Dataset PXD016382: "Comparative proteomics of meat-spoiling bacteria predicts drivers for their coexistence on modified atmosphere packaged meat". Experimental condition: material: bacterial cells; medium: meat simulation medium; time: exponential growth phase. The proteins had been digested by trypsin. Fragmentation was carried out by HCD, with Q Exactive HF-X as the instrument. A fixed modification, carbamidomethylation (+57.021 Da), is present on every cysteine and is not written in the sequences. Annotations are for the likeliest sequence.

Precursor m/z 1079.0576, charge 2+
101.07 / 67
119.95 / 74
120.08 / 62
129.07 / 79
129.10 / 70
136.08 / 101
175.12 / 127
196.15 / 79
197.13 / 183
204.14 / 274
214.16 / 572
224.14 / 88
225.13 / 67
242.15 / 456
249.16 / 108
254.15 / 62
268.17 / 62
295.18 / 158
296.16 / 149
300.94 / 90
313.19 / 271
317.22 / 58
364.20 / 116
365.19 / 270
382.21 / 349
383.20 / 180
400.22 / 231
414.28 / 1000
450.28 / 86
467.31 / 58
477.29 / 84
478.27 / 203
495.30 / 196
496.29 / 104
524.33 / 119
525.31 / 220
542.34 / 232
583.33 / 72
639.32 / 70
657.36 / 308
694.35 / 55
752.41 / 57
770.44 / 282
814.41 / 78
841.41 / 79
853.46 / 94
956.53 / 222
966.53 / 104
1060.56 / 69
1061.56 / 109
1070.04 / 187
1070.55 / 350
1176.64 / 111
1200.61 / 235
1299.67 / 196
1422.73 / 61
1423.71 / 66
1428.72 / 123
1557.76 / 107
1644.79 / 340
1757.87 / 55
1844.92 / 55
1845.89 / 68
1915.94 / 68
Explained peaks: 101.07 (a1); 129.10 (y1-H2O); 204.14 (y2); 214.16 (a2); 224.14 (b2-H2O); 225.13 (b2-NH3); 242.15 (b2); 268.17 (int. PLG); 295.18 (b3-H2O); 296.16 (b3-NH3); 313.19 (b3); 317.22 (y3); 382.21 (b4-H2O); 383.20 (b4-NH3); 400.22 (b4); 414.28 (y4); 495.30 (b5-H2O); 496.29 (b5-NH3); 525.31 (y5-NH3); 542.34 (y5); 657.36 (y6); 841.41 (b8-NH3); 956.53 (y8); 1070.04 (parent-H2O++); 1070.55 (parent-NH3++); 1200.61 (y10); 1299.67 (y11); 1428.72 (y12); 1557.76 (y13); 1644.79 (y14); 1757.87 (y15); 1844.92 (y16); 1915.94 (y17)
Sequence: QIASISEEVEDWLDQPLGK
Certainty: secure, 99%
Chemical formula: C95H149N23O34
Theoretical neutral mass: 2156.0637 Da
Mass error: +17.1 ppm
Explained intensity: 69%
Neutral mass: 2156.101 Da